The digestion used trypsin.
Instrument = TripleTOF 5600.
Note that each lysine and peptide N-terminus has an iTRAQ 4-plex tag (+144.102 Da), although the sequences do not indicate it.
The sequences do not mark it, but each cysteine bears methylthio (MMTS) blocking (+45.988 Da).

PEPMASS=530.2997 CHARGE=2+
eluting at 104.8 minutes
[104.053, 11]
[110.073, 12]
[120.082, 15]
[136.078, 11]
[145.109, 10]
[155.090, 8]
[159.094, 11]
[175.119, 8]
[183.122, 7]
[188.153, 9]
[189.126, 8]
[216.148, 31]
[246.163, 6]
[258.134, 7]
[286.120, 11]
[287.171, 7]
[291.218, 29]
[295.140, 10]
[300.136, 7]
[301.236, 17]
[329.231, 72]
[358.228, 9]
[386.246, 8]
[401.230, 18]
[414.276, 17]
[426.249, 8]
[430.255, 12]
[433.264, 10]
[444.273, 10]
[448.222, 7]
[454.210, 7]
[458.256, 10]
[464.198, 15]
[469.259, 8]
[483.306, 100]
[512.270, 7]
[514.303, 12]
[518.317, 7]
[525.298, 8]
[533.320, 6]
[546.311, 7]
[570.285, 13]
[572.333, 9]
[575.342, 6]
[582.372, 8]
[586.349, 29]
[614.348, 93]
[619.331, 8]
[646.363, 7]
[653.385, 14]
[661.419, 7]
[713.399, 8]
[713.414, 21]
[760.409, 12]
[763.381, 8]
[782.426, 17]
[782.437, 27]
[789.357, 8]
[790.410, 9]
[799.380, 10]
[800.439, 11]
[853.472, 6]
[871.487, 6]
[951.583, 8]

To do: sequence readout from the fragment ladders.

Precursor m/z 530.2997, charge 2+, neutral mass 1058.585 Da.

Start at 1.007 (a proton) and follow the b series from the N-terminus:
b1 216.148: +215.141 = A with the terminal +144.10
b2 329.231: +113.083 = L/I
b4 483.306: +154.075 = a gap that may be G + P (this step gives no order)
b5 614.348: +131.042 = M
b6 713.414: +99.066 = V
b7 800.439: +87.025 = S
b8 871.487: +71.048 = A
Difference between MH+ less water and the last b ion: 170.09 = a gap that may be A + V, or G + L/I (this step gives no order)

The steps fix AL{154.075}MVSA{170.09}, where a mass stands for residues that they leave open. L is written for L/I.

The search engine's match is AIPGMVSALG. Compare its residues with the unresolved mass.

PG weighs 154.074, for the gap of 154.075.
LG weighs 170.106, for the gap of 170.09.
Peptide mass: 1058.592 Da (calculated).

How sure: very strong, 99%
Matched peaks: 104.05 is imm(M), 145.11 is intact tag, 188.15 is a1+, 189.13 is y2+, 216.15 is b1+, 301.24 is a2+, 329.23 is b2+, 483.31 is b4+, 586.35 is a5+, 614.35 is b5+, 713.41 is b6+, 782.44 is b7-H2O+, 800.44 is b7+, 853.47 is b8-H2O+, 871.49 is b8+